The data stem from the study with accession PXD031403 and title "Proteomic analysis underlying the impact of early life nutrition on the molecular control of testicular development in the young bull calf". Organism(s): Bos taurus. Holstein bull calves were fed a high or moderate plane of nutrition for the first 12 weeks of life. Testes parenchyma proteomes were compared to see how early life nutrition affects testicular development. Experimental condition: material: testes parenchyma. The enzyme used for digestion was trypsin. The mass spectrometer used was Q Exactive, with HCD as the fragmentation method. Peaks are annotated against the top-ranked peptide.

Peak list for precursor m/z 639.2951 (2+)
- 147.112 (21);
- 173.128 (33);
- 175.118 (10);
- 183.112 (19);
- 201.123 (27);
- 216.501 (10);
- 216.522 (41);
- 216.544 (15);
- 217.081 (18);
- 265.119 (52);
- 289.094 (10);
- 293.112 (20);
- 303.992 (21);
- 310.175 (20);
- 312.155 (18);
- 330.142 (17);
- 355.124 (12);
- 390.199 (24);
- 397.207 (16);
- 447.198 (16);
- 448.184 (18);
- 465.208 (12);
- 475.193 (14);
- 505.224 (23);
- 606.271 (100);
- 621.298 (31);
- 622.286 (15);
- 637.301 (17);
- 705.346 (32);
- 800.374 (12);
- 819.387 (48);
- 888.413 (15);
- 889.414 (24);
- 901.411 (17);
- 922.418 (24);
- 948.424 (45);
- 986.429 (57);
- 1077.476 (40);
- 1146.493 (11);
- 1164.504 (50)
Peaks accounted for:
606.271,y5
1164.504,y10
819.387,y7
948.424,y8
1077.476,y9
173.128,a2
705.346,y6
201.123,b2
390.199,y3
505.224,y4
147.112,y1
183.112,b2-H2O
217.081,int SE
312.155,b3-H2O
1146.493,y10-H2O
Peptide matches: {"LSEENVTDNEK": 0.99}
Mods: none; Molecular formula: C51H84N14O24; Calculated monoisotopic mass: 1276.5783 Da; Bonds covered: 9 of 10; From protein: E3 SUMO-protein ligase RanBP2 (RANBP2, P48820); Residues: 564-574; Taxon: Bos taurus; Observed mass: 1276.576 Da; Residues whose order the peaks leave open: N9-E10